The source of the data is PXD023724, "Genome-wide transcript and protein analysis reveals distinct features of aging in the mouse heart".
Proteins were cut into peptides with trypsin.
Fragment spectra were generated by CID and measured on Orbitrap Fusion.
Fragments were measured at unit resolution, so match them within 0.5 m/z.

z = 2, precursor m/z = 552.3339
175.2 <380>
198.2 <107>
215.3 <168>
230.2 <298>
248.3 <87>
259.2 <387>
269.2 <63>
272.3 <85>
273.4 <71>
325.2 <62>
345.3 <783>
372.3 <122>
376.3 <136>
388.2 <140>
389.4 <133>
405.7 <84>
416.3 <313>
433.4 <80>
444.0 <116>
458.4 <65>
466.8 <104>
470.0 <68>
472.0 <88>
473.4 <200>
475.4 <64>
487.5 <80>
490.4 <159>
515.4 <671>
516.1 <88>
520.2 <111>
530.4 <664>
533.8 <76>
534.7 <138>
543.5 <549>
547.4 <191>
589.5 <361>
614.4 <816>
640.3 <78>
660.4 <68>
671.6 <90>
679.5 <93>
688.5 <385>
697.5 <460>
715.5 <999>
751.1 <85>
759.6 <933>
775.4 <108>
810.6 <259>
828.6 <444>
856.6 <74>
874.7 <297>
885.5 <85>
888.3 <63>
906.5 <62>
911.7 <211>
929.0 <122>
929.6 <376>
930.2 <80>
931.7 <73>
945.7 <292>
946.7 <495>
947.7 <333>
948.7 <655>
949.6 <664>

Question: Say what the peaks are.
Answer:
mz,ion
175.2,y1+
490.4,y4+
589.5,y5+
688.5,y6+
759.6,y7+
345.3,b1+
416.3,b2+
515.4,b3+
614.4,b4+
715.5,b5+
828.6,b6+
929.6,b7+
372.3,y3-NH3+
697.5,b5-H2O+
810.6,b6-H2O+
911.7,b7-H2O+
388.2,a2+
487.5,a3+
543.5,precursor-H2O++

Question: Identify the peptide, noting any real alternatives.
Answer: {"(+229.16)-DAVVTITR": "firm"}

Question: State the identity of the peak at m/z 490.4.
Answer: For m/z 490.4, the assignment is y4+: the last 4 residues (TITR), charge 1+.